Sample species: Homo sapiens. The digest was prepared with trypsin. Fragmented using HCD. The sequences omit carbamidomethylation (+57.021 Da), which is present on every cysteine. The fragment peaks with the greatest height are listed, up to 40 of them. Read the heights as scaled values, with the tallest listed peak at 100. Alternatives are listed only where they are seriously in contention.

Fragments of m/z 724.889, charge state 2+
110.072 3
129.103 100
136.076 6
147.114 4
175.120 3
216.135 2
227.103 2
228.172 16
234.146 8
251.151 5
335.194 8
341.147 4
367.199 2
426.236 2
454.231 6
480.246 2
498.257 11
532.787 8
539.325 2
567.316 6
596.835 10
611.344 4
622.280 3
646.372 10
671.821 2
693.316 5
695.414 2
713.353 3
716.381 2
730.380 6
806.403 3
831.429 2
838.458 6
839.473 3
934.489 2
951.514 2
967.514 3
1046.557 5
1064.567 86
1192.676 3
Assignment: (ac)-DVKPENLLYTSK
Confidence: 0.99
Could also be: none found
Mods: acetylation on the N-terminus | Formula: C65H105N15O22 | Calculated mass: 1447.7559 Da | Matched intensity: 87% | Order not fixed by the main ion series: E5-L7
What each peak is:
129.103,y1-H2O
136.076,Y immonium
147.114,y1
216.135,y2-H2O
227.103,internal PE
228.172,internal VK
234.146,y2
335.194,y3
341.147,internal PEN
367.199,b3-H2O
454.231,internal PENL
480.246,y4-H2O
498.257,y4
532.787,y9^2+
567.316,internal PENLL
596.835,y10^2+
611.344,y5
646.372,y11^2+
716.381,precursor-NH3^2+
730.380,internal PENLLY
934.489,b8-NH3
951.514,b8
967.514,y8
1046.557,y9-H2O
1064.567,y9